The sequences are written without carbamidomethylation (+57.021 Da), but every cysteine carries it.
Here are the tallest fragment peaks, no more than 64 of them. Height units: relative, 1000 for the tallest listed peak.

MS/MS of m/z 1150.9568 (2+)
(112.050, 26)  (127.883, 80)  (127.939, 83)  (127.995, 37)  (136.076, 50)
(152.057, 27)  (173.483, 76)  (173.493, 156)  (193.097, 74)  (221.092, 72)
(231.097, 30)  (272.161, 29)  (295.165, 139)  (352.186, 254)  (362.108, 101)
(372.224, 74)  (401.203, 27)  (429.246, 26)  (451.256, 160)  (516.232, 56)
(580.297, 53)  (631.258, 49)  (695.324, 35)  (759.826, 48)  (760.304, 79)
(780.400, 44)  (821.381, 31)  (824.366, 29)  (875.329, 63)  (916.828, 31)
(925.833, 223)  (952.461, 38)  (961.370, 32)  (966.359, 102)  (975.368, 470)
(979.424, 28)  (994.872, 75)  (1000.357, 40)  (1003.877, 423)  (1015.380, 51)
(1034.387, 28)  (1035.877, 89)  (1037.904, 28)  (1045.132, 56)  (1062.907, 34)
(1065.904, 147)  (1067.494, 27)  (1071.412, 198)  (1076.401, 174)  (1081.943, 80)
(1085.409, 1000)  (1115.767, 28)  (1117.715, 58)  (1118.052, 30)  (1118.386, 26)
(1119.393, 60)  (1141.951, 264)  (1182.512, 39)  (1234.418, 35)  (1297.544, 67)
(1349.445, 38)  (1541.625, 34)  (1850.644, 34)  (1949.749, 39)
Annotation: imm. Y 136.076, internal GY-CO 193.097, internal GY 221.092, internal TE 231.097, b3 272.161, y2 295.165, y3 352.186, b4 401.203, y4 451.256, b5 516.232, y5 580.297, b6 631.258, y6 695.324, b7 760.304, y7 824.366, b8 875.329, b16-H2O(2+) 916.828, b16(2+) 925.833, y8 952.461, b17-H2O(2+) 966.359, b17(2+) 975.368, b18-H2O(2+) 994.872, b18(2+) 1003.877, y17(2+) 1015.380, y18(2+) 1065.904, y9 1067.494, b19-H2O(2+) 1076.401, b19(2+) 1085.409, b10 1119.393, p-H2O(2+) 1141.951, y10 1182.512, b11 1234.418, y11 1297.544, b12 1349.445, y13 1541.625, b16 1850.644, b17 1949.749
Likeliest peptide: AVTEDDEDEDDDKEDEVGYI - near certain, 99%
PTMs: none | Calculated monoisotopic mass: 2299.8976 Da | Precursor mass error: +0.6 ppm | Share of listed intensity explained: 75% | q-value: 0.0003

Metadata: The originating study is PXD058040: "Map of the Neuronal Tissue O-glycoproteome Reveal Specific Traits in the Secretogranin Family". The sample was obtained from Homo sapiens. Sample details: strain: SH-SY5Y; material: conditioned culture medium (secretome); genotype: wild type; medium: serum-free RPMI. The sample was digested using trypsin. Mass spectrometer: Orbitrap Fusion. Fragmentation method: HCD.